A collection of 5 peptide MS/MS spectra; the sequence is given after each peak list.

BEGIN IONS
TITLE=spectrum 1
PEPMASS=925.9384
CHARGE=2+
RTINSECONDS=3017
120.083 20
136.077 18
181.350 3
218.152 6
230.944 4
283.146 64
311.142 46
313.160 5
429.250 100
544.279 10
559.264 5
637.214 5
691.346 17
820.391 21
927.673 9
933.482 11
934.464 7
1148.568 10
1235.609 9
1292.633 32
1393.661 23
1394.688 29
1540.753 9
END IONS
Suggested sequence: YFFTGSSQLEFDPNAK
Chance of being right: 0.99
Mods: none
Molecular formula: C86H119N19O27
Calculated mass: 1849.8523 Da
Error: +5.4 ppm
Matched intensity: 86%
Protein: Stromelysin-1 (MMP3, P08254)
Protein positions: 448-463
What each peak is:
218.152: y2
429.250: y4
544.279: y5
691.346: y6
820.391: y7
933.482: y8
1148.568: y10
1235.609: y11
1292.633: y12
1393.661: y13
1540.753: y14
311.142: b2
559.264: b4
283.146: a2
120.083: immonium F
136.077: immonium Y

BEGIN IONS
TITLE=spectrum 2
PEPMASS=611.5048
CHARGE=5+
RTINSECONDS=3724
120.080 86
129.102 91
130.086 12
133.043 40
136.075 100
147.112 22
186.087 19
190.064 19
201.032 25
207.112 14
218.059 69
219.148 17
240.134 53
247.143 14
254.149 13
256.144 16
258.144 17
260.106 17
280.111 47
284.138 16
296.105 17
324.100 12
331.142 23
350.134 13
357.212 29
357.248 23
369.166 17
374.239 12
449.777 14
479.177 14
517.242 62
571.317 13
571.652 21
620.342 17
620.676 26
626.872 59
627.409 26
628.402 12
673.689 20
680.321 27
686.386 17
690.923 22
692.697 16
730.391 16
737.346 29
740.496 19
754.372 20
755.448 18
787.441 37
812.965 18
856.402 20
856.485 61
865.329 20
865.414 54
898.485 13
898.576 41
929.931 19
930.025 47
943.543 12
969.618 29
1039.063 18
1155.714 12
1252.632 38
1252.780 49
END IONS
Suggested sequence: KEVC[Carbamidomethyl]YGQLGC[Carbamidomethyl]FSDEKPWAGTLQRPVK
Chance of being right: 0.90
Mods: carbamidomethylation on C4 and carbamidomethylation on C10
Molecular formula: C135H209N37O40S2
Calculated mass: 3052.4899 Da
Error: -0.7 ppm
Matched intensity: 42%
Protein: Pancreatic lipase-related protein 2 (PNLIPRP2, P54317)
Protein positions: 18-43
What each peak is:
147.112: y1
449.777: y8(2+)
626.872: y11(2+)
571.317: y15(3+)
620.342: y16(3+)
673.689: y17(3+)
730.391: y19(3+)
258.144: b2
357.212: b3
517.242: b4
369.166: b6(2+)
129.102: y1-H2O
130.086: y1-NH3
240.134: b2-H2O
331.142: int. LGC[Carbamidomethyl]
350.134: int. FSD
479.177: int. FSDE
120.080: immonium F
133.043: immonium C(cam)
136.075: immonium Y
571.652: y15(3+) iso1
620.676: y16(3+) iso1

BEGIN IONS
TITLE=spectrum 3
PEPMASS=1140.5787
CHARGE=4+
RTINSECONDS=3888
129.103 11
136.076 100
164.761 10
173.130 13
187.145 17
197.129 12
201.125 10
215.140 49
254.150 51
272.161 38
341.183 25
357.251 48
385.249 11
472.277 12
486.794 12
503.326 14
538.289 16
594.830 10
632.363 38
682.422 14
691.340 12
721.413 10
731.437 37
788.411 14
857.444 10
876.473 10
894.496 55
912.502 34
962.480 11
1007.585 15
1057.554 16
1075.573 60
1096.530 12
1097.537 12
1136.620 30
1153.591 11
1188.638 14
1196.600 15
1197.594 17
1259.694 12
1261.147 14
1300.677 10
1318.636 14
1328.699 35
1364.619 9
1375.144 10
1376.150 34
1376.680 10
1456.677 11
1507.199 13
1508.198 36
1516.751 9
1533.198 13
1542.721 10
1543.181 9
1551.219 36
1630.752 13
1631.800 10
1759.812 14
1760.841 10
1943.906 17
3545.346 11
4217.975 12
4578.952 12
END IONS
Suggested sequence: ITGISPITEYLASLSTYNDQSITFALEDESYEIYVEDLKK
Chance of being right: 0.99
Mods: none
Molecular formula: C206H316N44O72
Calculated mass: 4558.2418 Da
Error: +9.6 ppm
Matched intensity: 65%
Protein: Interleukin-33 (IL33, O95760)
Protein positions: 113-152
What each peak is:
503.326: y4
632.363: y5
731.437: y6
894.496: y7
1007.585: y8
1136.620: y9
1630.752: y13
1759.812: y14
1096.530: y18(2+)
1196.600: y20(2+)
1375.144: y23(2+)
1456.677: y24(2+)
1507.199: y25(2+)
215.140: b2
272.161: b3
385.249: b4
472.277: b5
682.422: b7
912.502: b9
1075.573: b10
1188.638: b11
1259.694: b12
129.103: y1-H2O
876.473: y7-H2O
197.129: b2-H2O
254.150: b3-H2O
1057.554: b10-H2O
1328.699: b13-H2O
187.145: a2
357.251: a4
173.130: int. IS-CO
201.125: int. IS
136.076: immonium Y

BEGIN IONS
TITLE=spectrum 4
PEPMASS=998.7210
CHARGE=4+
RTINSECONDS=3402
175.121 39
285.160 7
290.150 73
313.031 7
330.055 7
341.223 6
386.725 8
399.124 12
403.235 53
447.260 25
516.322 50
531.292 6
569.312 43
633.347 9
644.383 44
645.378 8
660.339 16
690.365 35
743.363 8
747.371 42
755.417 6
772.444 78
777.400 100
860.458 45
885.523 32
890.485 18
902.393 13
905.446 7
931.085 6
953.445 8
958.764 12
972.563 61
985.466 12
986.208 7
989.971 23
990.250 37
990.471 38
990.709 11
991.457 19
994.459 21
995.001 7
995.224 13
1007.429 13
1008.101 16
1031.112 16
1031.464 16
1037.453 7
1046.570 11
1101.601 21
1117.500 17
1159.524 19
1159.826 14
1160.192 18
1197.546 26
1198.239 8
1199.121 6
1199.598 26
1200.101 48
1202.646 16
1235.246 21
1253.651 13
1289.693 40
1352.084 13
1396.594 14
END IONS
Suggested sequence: DLSM[Oxidation]NLDRSHQGNC[Carbamidomethyl]ARC[Carbamidomethyl]ASQGSQLSTESLQQLLDR
Chance of being right: 0.90
Mods: oxidation on M4, carbamidomethylation on C14 and carbamidomethylation on C17
Molecular formula: C157H263N55O61S3
Calculated mass: 3990.8331 Da
Error: +5.5 ppm
Matched intensity: 40%
Protein: Testis-specific serine kinase substrate (TSKS, Q9UJT2)
Protein positions: 436-470
What each peak is:
175.121: y1
290.150: y2
403.235: y3
516.322: y4
644.383: y5
772.444: y6
386.725: y6(2+)
885.523: y7
972.563: y8
1101.601: y9
1202.646: y10
1289.693: y11
1159.524: b31(3+)
755.417: y6-NH3
1031.464: b9-NH3
1007.429: b17-H2O(2+)
994.459: precursor-NH3(4+)

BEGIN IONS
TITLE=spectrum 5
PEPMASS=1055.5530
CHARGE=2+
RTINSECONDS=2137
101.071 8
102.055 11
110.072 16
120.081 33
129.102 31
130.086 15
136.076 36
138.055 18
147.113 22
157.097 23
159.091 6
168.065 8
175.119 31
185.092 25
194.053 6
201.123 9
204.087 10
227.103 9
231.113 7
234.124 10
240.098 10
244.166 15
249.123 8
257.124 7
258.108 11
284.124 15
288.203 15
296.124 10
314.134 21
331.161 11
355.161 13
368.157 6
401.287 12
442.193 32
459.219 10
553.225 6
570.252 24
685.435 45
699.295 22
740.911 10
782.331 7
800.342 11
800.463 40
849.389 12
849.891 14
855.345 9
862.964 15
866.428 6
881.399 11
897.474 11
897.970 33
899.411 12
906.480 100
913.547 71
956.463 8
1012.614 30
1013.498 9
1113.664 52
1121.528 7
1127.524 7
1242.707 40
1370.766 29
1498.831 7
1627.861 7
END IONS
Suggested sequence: [Acetyl]-QKSPEQQETVLDGNLIIR
Chance of being right: 0.90
Mods: acetylation on the N-terminus
Molecular formula: C90H152N26O32
Calculated mass: 2109.1066 Da
Error: -7.2 ppm
Matched intensity: 62%
Protein: Inter-alpha-trypsin inhibitor heavy chain H4 (ITIH4, Q14624)
Protein positions: 223-240
What each peak is:
175.119: y1
288.203: y2
401.287: y3
685.435: y6
800.463: y7
913.547: y8
1012.614: y9
1113.664: y10
1242.707: y11
1370.766: y12
1498.831: y13
1627.861: y14
862.964: y15(2+)
906.480: y16(2+)
740.911: y13-H2O(2+)
897.474: y16-H2O(2+)
897.970: y16-NH3(2+)
157.097: int. SP-CO
185.092: int. SP
201.123: int. TV
227.103: int. PE
240.098: int. EQ-H2O
257.124: int. QQ
258.108: int. EQ
296.124: int. SPE-H2O
314.134: int. SPE
355.161: int. PEQ
442.193: int. SPEQ
101.071: immonium Q
102.055: immonium E

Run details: Sample organism: Homo sapiens. Fragmented using HCD.